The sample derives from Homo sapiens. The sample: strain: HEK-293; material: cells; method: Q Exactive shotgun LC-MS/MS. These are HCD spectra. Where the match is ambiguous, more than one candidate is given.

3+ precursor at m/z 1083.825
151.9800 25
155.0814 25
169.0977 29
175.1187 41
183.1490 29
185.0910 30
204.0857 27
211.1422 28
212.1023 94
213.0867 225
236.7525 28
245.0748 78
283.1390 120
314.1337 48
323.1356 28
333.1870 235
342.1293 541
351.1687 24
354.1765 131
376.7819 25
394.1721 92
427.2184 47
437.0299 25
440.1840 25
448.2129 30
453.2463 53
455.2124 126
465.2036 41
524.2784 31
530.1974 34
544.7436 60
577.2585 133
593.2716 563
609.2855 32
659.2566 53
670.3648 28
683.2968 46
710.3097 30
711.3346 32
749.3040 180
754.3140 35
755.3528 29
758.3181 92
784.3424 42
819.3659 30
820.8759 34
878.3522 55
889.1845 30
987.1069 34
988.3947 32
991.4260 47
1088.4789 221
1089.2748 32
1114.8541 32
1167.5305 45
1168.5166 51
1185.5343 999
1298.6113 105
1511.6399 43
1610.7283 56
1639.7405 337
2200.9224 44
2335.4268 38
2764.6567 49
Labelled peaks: 175.1187: y1 +R, 333.1870: y3 +AS, 448.2129: y4 +D, 577.2585: y5 +E, 749.3040: y7 +GD, 878.3522: y8 +E, 991.4260: y9 +L, 1088.4789: y10 +P, 544.7436: y10 2+, 1185.5343: y11 +P, 593.2716: y11 2+, 1298.6113: y12 +I, 1639.7405: y15 +PDE, 659.2566: b6, 758.3181: b7 +V, 1511.6399: b15, 1610.7283: b16 +V, 1167.5305: y11-H2O, 1168.5166: y11-NH3, 183.1490: internal IP-CO, 185.0910: internal PD-CO, 211.1422: internal IP, 212.1023: internal PN, 213.0867: internal PD, 245.0748: internal DE, 283.1390: internal PNA, 342.1293: internal PDE, 354.1765: internal PNAA, 453.2463: internal PNAAV, 455.2124: internal PDEI, 609.2855: internal PPLEGD
Best candidate: GIDEDEVAAEEPNAAVPDEIPPLEGDEDASR [probable]
Elemental formula: C135H209N35O58 | Protein: Heat shock protein HSP 90-beta (HSP90AB1, P08238) | Position in protein: 689-719 | Observed mass: 3248.453 Da | Residues whose order the peaks leave open: G1-E6, A8-A15, P17-E19, G25-D26, A29-S30